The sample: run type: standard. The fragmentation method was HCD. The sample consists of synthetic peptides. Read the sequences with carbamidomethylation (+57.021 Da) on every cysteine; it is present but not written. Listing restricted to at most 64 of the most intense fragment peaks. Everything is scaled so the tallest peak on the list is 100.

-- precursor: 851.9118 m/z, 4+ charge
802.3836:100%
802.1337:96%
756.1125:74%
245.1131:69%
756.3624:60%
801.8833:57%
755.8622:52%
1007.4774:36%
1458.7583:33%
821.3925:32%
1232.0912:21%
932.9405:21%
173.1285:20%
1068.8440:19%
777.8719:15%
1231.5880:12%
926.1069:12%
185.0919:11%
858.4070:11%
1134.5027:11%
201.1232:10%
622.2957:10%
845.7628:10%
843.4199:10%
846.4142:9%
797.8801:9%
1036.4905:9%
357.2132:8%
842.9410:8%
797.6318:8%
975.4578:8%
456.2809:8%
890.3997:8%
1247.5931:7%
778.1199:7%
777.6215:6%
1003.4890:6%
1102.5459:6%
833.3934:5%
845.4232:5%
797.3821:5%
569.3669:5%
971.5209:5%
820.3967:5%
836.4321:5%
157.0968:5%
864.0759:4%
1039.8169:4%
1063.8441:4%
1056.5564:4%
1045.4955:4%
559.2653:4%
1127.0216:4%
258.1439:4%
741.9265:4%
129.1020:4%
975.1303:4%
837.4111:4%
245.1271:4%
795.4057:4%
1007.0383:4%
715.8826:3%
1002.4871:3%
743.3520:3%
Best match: SLPSPFWQPLYSHPPSMHTYSQPYSARSR
ID confidence: probable
Mods: none
Molecular formula: C156H222N42O43S
Calculated mass: 3403.6197 Da
Precursor error: -0.5 ppm
Measured neutral mass: 3403.618 Da
Order not shown by the fragments: S1-L2, P9-H13, P14-H18, T19-Q22, P23-R29
Matched peaks:
173.1285 → a2
201.1232 → b2
245.1271 → y2-17
559.2653 → internal PFWQ
622.2957 → y16(3+)
743.3520 → internal PSPFWQ
777.6215 → y26(4+)
777.8719 → y26(4+) iso1
778.1199 → y26(4+) iso2
801.8833 → y27(4+)
802.1337 → y27(4+) iso1
802.3836 → y27(4+) iso2
821.3925 → y21(3+)
836.4321 → y7
864.0759 → y22(3+)
926.1069 → y23(3+)
932.9405 → y16(2+)
975.1303 → y24(3+)
975.4578 → y24(3+) iso1
1007.4774 → y25(3+)
1036.4905 → y26(3+)
1045.4955 → b18(2+)
1068.8440 → y27(3+)
1231.5880 → y21(2+)
1232.0912 → y21(2+) iso1